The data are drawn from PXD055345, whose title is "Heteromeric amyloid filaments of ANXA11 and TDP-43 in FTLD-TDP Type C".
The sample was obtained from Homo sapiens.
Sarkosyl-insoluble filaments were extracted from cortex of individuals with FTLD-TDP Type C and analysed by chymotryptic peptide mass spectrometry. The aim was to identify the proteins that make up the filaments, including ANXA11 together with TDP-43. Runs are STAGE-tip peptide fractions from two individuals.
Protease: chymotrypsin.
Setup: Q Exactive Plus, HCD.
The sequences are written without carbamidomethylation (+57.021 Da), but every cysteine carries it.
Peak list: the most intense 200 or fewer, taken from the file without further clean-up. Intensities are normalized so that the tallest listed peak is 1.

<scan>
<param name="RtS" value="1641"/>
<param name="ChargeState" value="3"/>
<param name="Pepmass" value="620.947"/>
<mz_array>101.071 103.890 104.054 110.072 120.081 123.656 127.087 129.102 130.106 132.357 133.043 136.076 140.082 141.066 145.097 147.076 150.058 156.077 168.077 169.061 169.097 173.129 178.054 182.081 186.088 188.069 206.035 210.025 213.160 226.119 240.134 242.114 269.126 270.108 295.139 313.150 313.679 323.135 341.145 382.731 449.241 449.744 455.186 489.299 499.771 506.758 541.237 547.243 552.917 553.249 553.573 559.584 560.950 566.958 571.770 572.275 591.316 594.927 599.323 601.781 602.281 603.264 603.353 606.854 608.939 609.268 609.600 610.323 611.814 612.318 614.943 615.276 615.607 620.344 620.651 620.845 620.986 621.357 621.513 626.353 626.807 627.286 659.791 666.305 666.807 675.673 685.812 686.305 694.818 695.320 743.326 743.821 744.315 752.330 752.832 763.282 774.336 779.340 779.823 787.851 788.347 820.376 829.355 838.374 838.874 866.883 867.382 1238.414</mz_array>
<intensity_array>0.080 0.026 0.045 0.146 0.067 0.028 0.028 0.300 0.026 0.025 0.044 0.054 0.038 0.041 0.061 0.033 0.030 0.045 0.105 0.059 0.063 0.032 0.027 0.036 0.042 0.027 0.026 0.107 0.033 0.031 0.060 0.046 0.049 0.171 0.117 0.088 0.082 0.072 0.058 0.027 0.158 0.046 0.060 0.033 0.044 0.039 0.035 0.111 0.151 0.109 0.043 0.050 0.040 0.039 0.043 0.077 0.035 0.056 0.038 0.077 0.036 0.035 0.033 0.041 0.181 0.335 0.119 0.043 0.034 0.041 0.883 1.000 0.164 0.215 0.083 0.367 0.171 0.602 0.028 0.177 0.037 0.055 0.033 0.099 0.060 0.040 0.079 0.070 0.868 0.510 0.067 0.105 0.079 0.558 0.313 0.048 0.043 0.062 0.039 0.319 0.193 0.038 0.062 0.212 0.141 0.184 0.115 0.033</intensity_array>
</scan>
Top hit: QGTADGGMMDRDHKRW
How sure: 99%
Molecular formula: C75H117N27O25S2; Calculated mass: 1859.8155 Da; Intensity explained: 58%; Cleavages seen: 11 of 15; From protein: Scaffold attachment factor B1 (SAFB, Q15424); Protein positions: 834-849; Protein's organism: Homo sapiens; Precursor neutral mass: 1859.819 Da; Stretches of unproven order: G7-M8, R11-D12, K14-W16
Fragment annotation: 489.299: y3 | 626.353: y4 | 313.679: y4^2 | 449.241: y6^2 | 506.758: y7^2 | 572.275: y8^2 | 666.305: y10^2 | 694.818: y11^2 | 752.330: y12^2 | 787.851: y13^2 | 838.374: y14^2 | 866.883: y15^2 | 186.088: b2 | 685.812: y11-H2O^2 | 686.305: y11-NH3^2 | 743.326: y12-H2O^2 | 743.821: y12-NH3^2 | 779.340: y13-NH3^2 | 168.077: b2-H2O | 169.061: b2-NH3 | 269.126: b3-H2O | 270.108: b3-NH3 | 341.145: b4-NH3 | 455.186: b5-H2O | 101.071: a1 | 614.943: precursor-H2O^3 | 104.054: immonium M | 110.072: immonium H | 449.744: y6^2 13C | 615.276: precursor-H2O^3 13C | 615.607: precursor-H2O^3 13C2 | 666.807: y10^2 13C | 695.320: y11^2 13C | 752.832: y12^2 13C | 788.347: y13^2 13C | 838.874: y14^2 13C | 867.382: y15^2 13C